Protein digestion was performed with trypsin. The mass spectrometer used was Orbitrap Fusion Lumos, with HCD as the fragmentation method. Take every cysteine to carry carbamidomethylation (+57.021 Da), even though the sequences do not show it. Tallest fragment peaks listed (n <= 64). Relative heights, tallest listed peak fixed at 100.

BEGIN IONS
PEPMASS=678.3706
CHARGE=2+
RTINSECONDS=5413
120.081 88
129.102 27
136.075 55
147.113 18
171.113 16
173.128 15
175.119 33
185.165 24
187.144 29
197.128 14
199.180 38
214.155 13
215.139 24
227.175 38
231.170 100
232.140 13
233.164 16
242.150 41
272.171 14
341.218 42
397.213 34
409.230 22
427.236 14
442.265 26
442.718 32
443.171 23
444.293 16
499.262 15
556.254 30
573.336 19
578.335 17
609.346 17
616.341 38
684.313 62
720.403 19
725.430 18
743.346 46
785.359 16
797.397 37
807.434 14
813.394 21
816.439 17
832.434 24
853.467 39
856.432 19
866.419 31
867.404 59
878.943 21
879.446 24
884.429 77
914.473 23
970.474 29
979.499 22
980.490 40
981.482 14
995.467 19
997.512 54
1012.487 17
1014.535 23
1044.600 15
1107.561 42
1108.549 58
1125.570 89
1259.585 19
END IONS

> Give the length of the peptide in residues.
The peptide has 12 residues.

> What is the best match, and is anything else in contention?
ILNTPNCALQIV [secure, 99%]

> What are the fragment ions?
231.170 y2 | 914.473 y8 | 227.175 b2 | 341.218 b3 | 442.265 b4 | 813.394 b7 | 884.429 b8 | 997.512 b9 | 1125.570 b10 | 866.419 b8-18 | 867.404 b8-17 | 979.499 b9-18 | 980.490 b9-17 | 1107.561 b10-18 | 1108.549 b10-17 | 199.180 a2 | 856.432 a8 | 443.171 internal PNCA | 556.254 internal PNCAL | 684.313 internal PNCALQ

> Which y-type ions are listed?
y2 and y8.